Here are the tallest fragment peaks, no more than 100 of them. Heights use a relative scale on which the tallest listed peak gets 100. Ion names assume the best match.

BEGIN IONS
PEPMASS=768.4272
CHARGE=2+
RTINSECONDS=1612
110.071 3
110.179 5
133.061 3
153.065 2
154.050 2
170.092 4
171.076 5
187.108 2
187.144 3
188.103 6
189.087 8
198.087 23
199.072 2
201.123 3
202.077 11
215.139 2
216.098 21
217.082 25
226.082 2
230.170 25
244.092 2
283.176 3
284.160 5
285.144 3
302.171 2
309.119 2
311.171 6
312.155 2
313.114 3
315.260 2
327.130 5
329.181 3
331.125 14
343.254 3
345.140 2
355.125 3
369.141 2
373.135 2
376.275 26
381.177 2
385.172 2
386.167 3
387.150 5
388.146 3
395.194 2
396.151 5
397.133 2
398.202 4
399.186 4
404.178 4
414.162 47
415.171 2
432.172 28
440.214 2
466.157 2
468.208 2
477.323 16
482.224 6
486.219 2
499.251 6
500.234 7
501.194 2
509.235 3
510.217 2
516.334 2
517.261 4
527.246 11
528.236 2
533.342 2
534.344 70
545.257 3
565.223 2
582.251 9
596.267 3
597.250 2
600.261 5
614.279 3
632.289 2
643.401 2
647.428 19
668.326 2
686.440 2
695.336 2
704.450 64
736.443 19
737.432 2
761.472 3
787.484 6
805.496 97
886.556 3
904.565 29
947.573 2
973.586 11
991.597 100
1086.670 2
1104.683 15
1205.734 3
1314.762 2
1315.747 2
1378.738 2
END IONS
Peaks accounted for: 991.597 = y8 | 805.496 = y6 | 534.344 = y3 | 704.450 = y5 | 414.162 = b4-18 | 904.565 = y7 | 432.172 = b4 | 376.275 = y1 | 217.082 = b2 | 230.170 = cleaved tag | 198.087 = int(NT-18) | 216.098 = int(NT) | 647.428 = y4 | 477.323 = y2 | 1104.683 = y9 | 331.125 = b3 | 973.586 = y8-18 | 527.246 = b5-18 | 189.087 = a2 | 188.103 = int(NT-28) | 787.484 = y6-18 | 311.171 = int(NTI-18) | 284.160 = int(TIS-18) | 327.130 = int(ENT-18) | 517.261 = a5 | 404.178 = a4 | 1205.734 = y10 | 187.144 = int(TI-28) | 545.257 = b5 | 201.123 = int(IS) | 313.114 = b3-18 | 614.279 = b6-18 | 886.556 = y7-18 | 329.181 = int(NTI) | 686.440 = y5-18 | 215.139 = int(TI) | 244.092 = int(EN) | 516.334 = y3-18 | 302.171 = int(TIS) | 187.108 = int(SV) | 632.289 = b6 | 199.072 = b2-18 | 345.140 = int(ENT) | 226.082 = int(EN-18) | 1086.670 = y9-18
First choice: SENTISVTGLGTK[TMT6plex]
Certainty: 0.99
Modifications: a TMT 6/10/11-plex tag on K13
Precursor error: -0.5 ppm
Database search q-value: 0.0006
Observed mass: 1534.840 Da
Stretches of unproven order: S1-E2

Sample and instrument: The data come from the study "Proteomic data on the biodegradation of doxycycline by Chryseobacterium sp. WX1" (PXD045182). In terms of species, the sample is from Chryseobacterium sp. P567. For digestion, trypsin was used. The instrument in this experiment was Orbitrap Exploris 480; ions were fragmented by HCD.